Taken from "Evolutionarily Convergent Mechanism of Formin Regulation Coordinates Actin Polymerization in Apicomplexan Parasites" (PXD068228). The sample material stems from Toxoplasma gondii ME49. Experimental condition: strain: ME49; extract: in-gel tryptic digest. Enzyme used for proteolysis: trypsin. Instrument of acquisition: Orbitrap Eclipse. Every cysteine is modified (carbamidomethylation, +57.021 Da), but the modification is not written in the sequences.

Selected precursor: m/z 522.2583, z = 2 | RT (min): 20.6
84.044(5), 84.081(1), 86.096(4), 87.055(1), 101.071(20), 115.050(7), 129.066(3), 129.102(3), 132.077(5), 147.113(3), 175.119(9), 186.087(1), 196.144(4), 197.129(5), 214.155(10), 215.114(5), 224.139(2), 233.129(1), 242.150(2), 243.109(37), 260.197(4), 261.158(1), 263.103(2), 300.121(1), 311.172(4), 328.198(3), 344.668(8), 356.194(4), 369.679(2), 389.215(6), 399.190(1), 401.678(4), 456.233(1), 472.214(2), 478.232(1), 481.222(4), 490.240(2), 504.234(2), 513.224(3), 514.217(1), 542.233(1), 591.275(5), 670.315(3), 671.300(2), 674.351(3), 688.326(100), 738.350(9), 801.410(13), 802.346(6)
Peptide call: GGQLPSDVDR
Match probability: 99%
Also possible: -
Molecular formula: C42H70N14O17
Monoisotopic mass: 1042.5043 Da
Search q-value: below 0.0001
Labelled peaks: 84.044 imm(Q-NH3), 86.096 imm(L/I), 87.055 a2, 101.071 imm(Q), 115.050 b2, 175.119 y1, 186.087 int(GQ), 214.155 int(QL-CO), 215.114 a3, 242.150 int(QL), 243.109 b3, 300.121 int(PSD), 328.198 a4, 344.668 y6++, 356.194 b4, 389.215 y3, 399.190 int(PSDV), 456.233 y8-H2O++, 514.217 int(PSDVD), 591.275 y5, 670.315 y6-H2O, 671.300 y6-NH3, 688.326 y6, 801.410 y7